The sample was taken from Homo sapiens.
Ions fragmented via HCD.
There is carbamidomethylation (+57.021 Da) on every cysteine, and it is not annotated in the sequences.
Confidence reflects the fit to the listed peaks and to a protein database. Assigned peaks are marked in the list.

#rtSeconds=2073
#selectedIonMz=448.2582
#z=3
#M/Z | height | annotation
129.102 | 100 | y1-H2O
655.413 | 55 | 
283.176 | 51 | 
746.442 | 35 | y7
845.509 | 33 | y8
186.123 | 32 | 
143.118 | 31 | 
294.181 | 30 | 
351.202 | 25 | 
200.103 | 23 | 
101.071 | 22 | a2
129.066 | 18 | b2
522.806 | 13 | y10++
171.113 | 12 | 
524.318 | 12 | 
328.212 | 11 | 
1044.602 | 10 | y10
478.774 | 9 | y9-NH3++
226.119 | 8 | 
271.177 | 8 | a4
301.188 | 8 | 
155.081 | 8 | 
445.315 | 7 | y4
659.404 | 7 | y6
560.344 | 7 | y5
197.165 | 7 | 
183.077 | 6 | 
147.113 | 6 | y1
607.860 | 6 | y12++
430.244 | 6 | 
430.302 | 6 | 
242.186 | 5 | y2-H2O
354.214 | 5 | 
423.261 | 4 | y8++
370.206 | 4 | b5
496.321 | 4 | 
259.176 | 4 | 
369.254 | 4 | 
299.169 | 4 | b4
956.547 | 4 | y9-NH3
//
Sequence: GAGIAQVSVDKGLK
Posterior probability: 90%
Modifications: none | Elemental formula: C58H103N17O19 | Theoretical neutral mass: 1341.7616 Da | Mass error: -6.6 ppm | Source protein: Trifunctional enzyme subunit alpha, mitochondrial (HADHA, P40939) | Species: Homo sapiens | Precursor neutral mass: 1341.753 Da